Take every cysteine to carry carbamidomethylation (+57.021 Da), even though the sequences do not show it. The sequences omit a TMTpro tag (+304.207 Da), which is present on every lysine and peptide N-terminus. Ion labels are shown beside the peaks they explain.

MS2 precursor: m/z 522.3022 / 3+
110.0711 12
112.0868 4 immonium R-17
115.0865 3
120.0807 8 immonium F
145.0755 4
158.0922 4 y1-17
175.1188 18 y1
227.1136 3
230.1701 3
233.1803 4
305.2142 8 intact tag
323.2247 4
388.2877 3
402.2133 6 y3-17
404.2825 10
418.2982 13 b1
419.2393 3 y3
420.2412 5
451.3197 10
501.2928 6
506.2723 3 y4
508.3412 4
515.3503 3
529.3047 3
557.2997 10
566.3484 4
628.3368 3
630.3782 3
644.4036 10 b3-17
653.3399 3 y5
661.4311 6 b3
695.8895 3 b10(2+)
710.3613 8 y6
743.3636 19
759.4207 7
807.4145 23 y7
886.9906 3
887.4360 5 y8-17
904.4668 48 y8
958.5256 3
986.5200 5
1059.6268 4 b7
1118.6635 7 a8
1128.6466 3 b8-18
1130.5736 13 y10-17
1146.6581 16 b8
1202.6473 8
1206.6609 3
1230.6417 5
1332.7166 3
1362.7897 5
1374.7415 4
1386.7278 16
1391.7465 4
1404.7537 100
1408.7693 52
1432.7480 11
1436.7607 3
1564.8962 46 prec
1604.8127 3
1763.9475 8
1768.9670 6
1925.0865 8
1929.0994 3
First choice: ISRPPGFSPFR [0.99]
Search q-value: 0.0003; Precursor neutral mass: 1563.885 Da

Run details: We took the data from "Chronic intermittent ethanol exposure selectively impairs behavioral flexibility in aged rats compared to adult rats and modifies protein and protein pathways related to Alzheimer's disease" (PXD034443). The sample under study is from Rattus norvegicus. Conditions of this sample: material: hippocampus; time: aged (70 weeks old at start); tmt mix: ethanol gavage and water gavage rats; fraction: 18. Enzymatic digestion was performed using trypsin. Instrument: Q Exactive HF.